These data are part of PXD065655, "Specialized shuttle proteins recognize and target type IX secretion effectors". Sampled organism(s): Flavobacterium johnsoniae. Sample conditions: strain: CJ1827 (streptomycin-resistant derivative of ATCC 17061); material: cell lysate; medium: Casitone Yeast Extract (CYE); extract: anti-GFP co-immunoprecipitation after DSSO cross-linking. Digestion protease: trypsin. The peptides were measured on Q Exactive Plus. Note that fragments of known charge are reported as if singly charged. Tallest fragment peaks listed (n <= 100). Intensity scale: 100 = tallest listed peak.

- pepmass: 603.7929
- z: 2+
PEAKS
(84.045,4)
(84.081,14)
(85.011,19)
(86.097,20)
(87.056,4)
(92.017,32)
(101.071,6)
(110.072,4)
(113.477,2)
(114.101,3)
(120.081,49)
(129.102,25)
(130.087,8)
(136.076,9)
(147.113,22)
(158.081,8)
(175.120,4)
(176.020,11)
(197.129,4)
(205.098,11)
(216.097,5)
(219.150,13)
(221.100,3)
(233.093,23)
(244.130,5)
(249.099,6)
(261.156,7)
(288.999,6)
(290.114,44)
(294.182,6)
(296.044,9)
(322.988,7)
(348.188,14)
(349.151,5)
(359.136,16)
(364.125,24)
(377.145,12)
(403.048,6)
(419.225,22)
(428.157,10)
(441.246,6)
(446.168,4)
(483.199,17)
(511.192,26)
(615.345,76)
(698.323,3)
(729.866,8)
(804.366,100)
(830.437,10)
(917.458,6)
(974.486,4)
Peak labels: {"imm Q-NH3": 84.045, "imm K-NH3": 84.081, "imm N": 87.056, "imm Q": 101.071, "imm F": 120.081, "y1-H2O+": 129.102, "y1-NH3+": 130.087, "y1+": 147.113, "internal PV": 197.129, "a2+": 205.098, "internal SQ": 216.097, "b2+": 233.093, "y2-NH3+": 244.130, "y2+": 261.156, "b3+": 290.114, "y3+": 348.188, "a4+": 349.151, "b4-H2O+": 359.136, "b4+": 377.145, "y4+": 419.225, "b5-H2O+": 446.168, "y6+": 615.345, "y8+": 830.437, "y10+": 974.486}
Peptide: [Formyl]-GFGSSQPVASNK
Match confidence: 90%
Other contenders: nothing close
Molecular formula: C51H79N15O19
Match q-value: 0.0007
Order not shown by the fragments: G1-F2, S5-Q6, P7-V8